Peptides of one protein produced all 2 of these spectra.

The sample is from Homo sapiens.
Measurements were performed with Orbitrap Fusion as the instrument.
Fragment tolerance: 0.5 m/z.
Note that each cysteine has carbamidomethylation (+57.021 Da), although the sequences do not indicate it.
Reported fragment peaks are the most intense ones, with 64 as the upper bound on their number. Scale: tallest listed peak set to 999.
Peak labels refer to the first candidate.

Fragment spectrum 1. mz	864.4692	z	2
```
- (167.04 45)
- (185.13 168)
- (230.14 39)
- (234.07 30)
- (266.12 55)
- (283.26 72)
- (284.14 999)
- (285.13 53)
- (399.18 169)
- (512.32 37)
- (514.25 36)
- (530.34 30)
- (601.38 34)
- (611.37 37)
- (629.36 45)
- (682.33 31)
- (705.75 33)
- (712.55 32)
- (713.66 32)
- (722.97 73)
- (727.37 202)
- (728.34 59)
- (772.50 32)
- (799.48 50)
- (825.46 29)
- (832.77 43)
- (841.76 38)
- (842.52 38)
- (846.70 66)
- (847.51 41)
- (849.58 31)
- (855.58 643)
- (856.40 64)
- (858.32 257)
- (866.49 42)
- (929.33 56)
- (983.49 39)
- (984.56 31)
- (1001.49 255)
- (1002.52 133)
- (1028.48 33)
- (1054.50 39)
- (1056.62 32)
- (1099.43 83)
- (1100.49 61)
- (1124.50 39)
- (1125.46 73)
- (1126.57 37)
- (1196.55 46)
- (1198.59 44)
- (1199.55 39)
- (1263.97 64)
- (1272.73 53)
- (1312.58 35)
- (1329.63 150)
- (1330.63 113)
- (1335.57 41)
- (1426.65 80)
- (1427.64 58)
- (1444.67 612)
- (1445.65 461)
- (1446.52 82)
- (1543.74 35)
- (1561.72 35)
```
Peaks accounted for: 185.13 [y1] | 284.14 [y2] | 399.18 [y3] | 514.25 [y4] | 727.37 [y6] | 929.33 [y8] | 1028.48 [y9] | 1099.43 [y10] | 1198.59 [y11] | 1335.57 [y12] | 1561.72 [y14] | 530.34 [b4] | 629.36 [b5] | 799.48 [b7] | 1001.49 [b9] | 1329.63 [b12] | 1444.67 [b13] | 167.04 [y1-H2O] | 266.12 [y2-H2O] | 512.32 [b4-H2O] | 611.37 [b5-H2O] | 682.33 [b6-H2O] | 983.49 [b9-H2O] | 1196.55 [b11-H2O] | 1312.58 [b12-NH3] | 1426.65 [b13-H2O] | 601.38 [a5] | 855.58 [parent-H2O²⁺] | 728.34 [y6 13C] | 1002.52 [b9 13C] | 1199.55 [y11 13C] | 1330.63 [b12 13C] | 1445.65 [b13 13C]
Best match: R[Label:13C(6)15N(4)]LLHVAVSDVNDDVR[Label:13C(6)15N(4)], confident, 99%

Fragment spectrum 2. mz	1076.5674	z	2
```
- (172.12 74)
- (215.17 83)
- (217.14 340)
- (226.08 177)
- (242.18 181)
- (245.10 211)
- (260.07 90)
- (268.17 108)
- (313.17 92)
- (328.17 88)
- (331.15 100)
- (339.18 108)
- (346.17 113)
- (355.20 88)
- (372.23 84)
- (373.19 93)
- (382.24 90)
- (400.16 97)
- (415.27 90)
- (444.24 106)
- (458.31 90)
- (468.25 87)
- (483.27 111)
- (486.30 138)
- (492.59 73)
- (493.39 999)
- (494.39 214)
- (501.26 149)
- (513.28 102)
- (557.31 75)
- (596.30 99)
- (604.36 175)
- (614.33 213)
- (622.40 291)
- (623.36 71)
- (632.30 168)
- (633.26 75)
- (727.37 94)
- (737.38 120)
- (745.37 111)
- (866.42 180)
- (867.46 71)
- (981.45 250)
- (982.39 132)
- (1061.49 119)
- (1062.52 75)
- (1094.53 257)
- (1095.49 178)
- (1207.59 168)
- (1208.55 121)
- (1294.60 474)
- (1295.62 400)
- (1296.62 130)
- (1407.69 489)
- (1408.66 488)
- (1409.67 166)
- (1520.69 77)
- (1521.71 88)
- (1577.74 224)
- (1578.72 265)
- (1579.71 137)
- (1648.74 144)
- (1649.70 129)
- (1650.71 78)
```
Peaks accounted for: 268.17 [y2] | 493.39 [y4] | 622.40 [y5] | 737.38 [y6] | 866.42 [y7] | 981.45 [y8] | 1094.53 [y9] | 1207.59 [y10] | 1294.60 [y11] | 1407.69 [y12] | 1520.69 [y13] | 1577.74 [y14] | 1648.74 [y15] | 245.10 [b2] | 346.17 [b3] | 632.30 [b7] | 745.37 [b8] | 328.17 [b3-H2O] | 415.27 [b4-H2O] | 486.30 [b5-H2O] | 557.31 [b6-H2O] | 614.33 [b7-H2O] | 727.37 [b8-H2O] | 217.14 [a2] | 494.39 [y4 13C] | 623.36 [y5 13C] | 633.26 [b7 13C] | 867.46 [y7 13C] | 982.39 [y8 13C] | 1095.49 [y9 13C] | 1208.55 [y10 13C] | 1295.62 [y11 13C] | 1408.66 [y12 13C] | 1521.71 [y13 13C] | 1578.72 [y14 13C] | 1649.70 [y15 13C]
Best match: MITSAAGIISLLDEDEPQLK[Label:13C(6)15N(2)], confident, 99%

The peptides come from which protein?
26S proteasome non-ATPase regulatory subunit 1 (PSMD1, Q99460).

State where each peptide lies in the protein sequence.
MITSAAGIISLLDEDEPQLK (1-20), RLLHVAVSDVNDDVR (601-615).

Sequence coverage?
Covered residues: 35/953 (4%).